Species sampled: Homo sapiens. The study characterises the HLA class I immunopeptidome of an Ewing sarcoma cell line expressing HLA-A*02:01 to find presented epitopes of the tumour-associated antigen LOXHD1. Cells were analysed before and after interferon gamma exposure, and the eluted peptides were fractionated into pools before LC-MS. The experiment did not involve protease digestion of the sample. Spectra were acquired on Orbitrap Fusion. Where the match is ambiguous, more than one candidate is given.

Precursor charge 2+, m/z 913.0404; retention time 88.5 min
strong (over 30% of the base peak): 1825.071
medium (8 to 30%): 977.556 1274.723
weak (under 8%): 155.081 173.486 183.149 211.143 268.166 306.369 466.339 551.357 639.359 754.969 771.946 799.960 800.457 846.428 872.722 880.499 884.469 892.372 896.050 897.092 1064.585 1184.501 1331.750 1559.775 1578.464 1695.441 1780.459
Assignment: LLGPLGPLSPGALPRPAQA
Est. probability: 90%
Modifications: none
Formula: C84H141N23O22
Calculated mass: 1824.0622 Da
Precursor mass error: +2.2 ppm
Explained intensity: 84%
Backbone bonds with an ion: 7 of 18
Organism: Homo sapiens
Observed mass: 1824.066 Da
Residues the ladder does not order: G3-L5, P7-L8, G11-L13, P14-A19
Matched peaks: 268.166 (int LGP) | 551.357 (b6) | 639.359 (y6) | 799.960 (y17^2+) | 880.499 (y9) | 977.556 (y10) | 1064.585 (y11) | 1274.723 (y13) | 1331.750 (y14) | 1825.071 (precursor)